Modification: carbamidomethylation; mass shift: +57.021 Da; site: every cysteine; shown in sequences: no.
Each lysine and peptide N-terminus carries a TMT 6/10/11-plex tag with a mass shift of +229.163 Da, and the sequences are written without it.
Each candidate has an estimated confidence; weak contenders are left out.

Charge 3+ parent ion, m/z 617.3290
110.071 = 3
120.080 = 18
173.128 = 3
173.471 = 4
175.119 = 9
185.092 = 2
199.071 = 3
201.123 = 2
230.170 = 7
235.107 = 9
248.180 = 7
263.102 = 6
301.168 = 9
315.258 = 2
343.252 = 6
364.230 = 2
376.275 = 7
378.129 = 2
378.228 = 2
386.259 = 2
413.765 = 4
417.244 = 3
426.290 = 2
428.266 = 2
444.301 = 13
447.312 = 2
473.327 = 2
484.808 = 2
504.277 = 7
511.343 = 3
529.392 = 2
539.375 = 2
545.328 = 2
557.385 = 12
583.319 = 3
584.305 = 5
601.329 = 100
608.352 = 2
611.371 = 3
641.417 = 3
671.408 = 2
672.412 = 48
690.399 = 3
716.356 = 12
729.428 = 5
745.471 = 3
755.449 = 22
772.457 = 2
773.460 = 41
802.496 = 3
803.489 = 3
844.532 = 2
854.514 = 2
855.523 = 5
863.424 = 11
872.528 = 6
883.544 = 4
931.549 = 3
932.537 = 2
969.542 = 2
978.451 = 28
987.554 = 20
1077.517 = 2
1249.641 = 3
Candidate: LTIDTVDFDPSLER
Match confidence: 99%
PTMs: only the fixed ones; Chemical formula: C79[13C]4H133N18[15N]O28; Bonds covered: 12 of 13; Protein: Structural maintenance of chromosomes protein (CTHT_0066330, G0SGH3); Protein positions: 630-643; Observed mass: 1848.965 Da; Order taken from the database: L12-E13
Peak identities: 175.119 -> y1 +R, 417.244 -> y3 +LE, 504.277 -> y4 +S, 601.329 -> y5 +P, 301.168 -> y5(2+), 716.356 -> y6 +D, 863.424 -> y7 +F, 978.451 -> y8 +D, 1077.517 -> y9 +V, 343.252 -> b1 +L, 444.301 -> b2 +T, 557.385 -> b3 +I, 672.412 -> b4 +D, 773.460 -> b5 +T, 872.528 -> b6 +V, 987.554 -> b7 +D, 1249.641 -> b9 +FD, 583.319 -> y5-18, 584.305 -> y5-17, 426.290 -> b2-18, 539.375 -> b3-18, 755.449 -> b5-18, 854.514 -> b6-18, 969.542 -> b7-18, 315.258 -> a1, 529.392 -> a3, 844.532 -> a6, 173.128 -> int. TV-28, 185.092 -> int. PS, 201.123 -> int. TV, 235.107 -> int. DF-28, 263.102 -> int. DF, 378.129 -> int. DFD, 120.080 -> imm. F, 230.170 -> tag ion

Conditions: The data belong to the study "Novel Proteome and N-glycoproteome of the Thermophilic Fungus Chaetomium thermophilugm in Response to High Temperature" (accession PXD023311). Source species: Thermochaetoides thermophila. Sample conditions: strain: CGMCC 3.17990; material: mycelium; medium: CCM medium; time: 3 days growth; temperature: 30, 50 and 55 °C mixed in one TMT set; fraction: 9. The digestion used trypsin. Fragmentation was carried out by HCD, with Q Exactive Plus as the instrument.